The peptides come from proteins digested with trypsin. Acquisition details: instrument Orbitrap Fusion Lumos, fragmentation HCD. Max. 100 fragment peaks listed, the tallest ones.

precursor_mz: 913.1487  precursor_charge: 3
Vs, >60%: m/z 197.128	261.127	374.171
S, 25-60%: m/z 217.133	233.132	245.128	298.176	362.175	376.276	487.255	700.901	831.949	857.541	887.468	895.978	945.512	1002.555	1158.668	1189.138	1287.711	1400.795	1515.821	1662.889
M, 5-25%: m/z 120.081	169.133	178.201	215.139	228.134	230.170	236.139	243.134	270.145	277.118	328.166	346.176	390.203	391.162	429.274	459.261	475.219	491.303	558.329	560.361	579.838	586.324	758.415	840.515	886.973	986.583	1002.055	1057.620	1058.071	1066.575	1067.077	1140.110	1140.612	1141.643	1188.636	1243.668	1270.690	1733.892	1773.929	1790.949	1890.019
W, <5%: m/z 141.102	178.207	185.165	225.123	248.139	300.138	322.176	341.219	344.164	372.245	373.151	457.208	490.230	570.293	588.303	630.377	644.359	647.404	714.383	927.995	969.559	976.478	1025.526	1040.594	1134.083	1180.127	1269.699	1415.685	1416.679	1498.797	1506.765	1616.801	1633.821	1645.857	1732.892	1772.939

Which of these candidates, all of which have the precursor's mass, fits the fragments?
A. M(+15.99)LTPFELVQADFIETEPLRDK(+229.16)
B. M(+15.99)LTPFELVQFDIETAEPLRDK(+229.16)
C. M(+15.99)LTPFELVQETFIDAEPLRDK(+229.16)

Candidate B: M(+15.99)LTPFELVQFDIETAEPLRDK(+229.16).

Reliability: very strong, 99%
Assignments: 120.08 -> imm. F, 197.13 -> b2-CH4SO, 215.14 -> internal LT, 217.13 -> internal PF-CO, 225.12 -> internal EL-H2O, 228.13 -> internal VQ, 230.17 -> whole tag, 233.13 -> a2, 243.13 -> internal EL, 245.13 -> internal PF, 261.13 -> b2, 277.12 -> internal FE, 298.18 -> b3-CH4SO, 328.17 -> internal TPF-H2O, 341.22 -> internal LVQ, 344.16 -> b3-H2O, 346.18 -> internal TPF, 362.18 -> b3, 374.17 -> internal PFE, 376.28 -> y1, 390.20 -> internal FEL, 391.16 -> internal QFD, 429.27 -> y5++, 459.26 -> internal LTPF, 475.22 -> internal TPFE, 487.26 -> internal PFEL, 490.23 -> internal VQFD, 491.30 -> y2, 579.84 -> y8++, 586.32 -> internal PFELV, 630.38 -> y3-NH3, 644.36 -> y9++, 647.40 -> y3, 700.90 -> y10++, 714.38 -> internal PFELVQ, 758.42 -> y11++, 831.95 -> y12++, 840.52 -> y5-NH3, 857.54 -> y5, 886.97 -> y13-H2O++, 887.47 -> y13-NH3++, 895.98 -> y13++, 945.51 -> y14++, 969.56 -> y6-NH3, 986.58 -> y6, 1002.06 -> y15++, 1002.56 -> y15++ M+1, 1040.59 -> y7-NH3, 1057.62 -> y7, 1058.07 -> y16-NH3++, 1066.58 -> y16++, 1067.08 -> y16++ M+1, 1140.11 -> y17++, 1140.61 -> y17++ M+1, 1141.64 -> y8-NH3, 1158.67 -> y8, 1180.13 -> y18-NH3++, 1188.64 -> y18++, 1189.14 -> y18++ M+1, 1269.70 -> y9-H2O, 1270.69 -> y9-NH3, 1287.71 -> y9, 1400.80 -> y10, 1498.80 -> y11-NH3, 1515.82 -> y11, 1645.86 -> y12-NH3, 1662.89 -> y12, 1772.94 -> y13-H2O, 1773.93 -> y13-NH3, 1790.95 -> y13, 1890.02 -> y14